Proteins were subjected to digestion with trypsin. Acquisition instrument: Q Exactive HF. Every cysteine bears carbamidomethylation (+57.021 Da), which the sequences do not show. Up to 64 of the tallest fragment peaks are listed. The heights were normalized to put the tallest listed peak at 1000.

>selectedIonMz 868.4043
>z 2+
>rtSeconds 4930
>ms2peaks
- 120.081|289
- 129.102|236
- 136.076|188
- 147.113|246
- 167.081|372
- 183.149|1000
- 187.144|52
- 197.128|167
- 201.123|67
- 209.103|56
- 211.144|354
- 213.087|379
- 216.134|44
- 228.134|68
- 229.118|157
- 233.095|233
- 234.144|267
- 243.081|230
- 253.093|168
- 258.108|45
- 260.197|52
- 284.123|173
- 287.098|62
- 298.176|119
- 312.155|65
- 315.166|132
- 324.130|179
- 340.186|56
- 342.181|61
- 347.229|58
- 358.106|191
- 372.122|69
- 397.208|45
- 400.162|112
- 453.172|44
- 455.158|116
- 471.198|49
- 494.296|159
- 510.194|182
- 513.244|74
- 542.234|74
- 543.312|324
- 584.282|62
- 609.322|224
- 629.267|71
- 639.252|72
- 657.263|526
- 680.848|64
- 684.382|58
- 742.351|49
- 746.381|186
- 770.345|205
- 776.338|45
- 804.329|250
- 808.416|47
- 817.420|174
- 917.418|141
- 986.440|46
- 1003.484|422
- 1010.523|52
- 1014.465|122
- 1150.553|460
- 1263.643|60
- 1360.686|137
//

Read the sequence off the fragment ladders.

The precursor ion at m/z 868.4043 carries charge 2+, so its neutral mass is 1734.794 Da.

The y series goes from the C-terminus, and its starting value is water plus a proton (19.018):
y1 147.113: +128.095 = K
y2 234.144: +87.031 = S
y3 347.229: +113.085 = L/I
y4 494.296: +147.067 = F
y5 609.322: +115.026 = D
y6 746.381: +137.059 = H
y7 817.420: +71.039 = A
y? 1003.484: +186.064 = a gap (could be W, or A + D, or E + G, in either order)
y? 1150.553: +147.069 = F
y? 1263.643: +113.090 = L/I
y? 1360.686: +97.043 = P
Difference between MH+ and the last y ion: 375.12 = an open gap

From these steps alone: [375.12]PLF[186.064]AHDFLSK. L = Leu or Ile.

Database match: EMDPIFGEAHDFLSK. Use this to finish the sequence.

375.12 = EMD (calculated 375.110)
186.064 = GE (calculated 186.064)
Total: 1734.792 Da calculated, 1734.794 Da from the precursor.

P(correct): 99%
Annotation:
120.081	immonium F
129.102	y(1)-H2O
147.113	y(1)
216.134	y(2)-H2O
233.095	a(2)
234.144	y(2)
243.081	b(2)-H2O
258.108	internal GEA
324.130	internal AHD
347.229	y(3)
358.106	b(3)-H2O
400.162	internal HDF
453.172	internal EAHD
455.158	b(4)-H2O
471.198	internal AHDF
494.296	y(4)
513.244	internal HDFL
609.322	y(5)
680.848	y(12)²⁺
746.381	y(6)
817.420	y(7)
1003.484	y(9)
1150.553	y(10)
1263.643	y(11)
1360.686	y(12)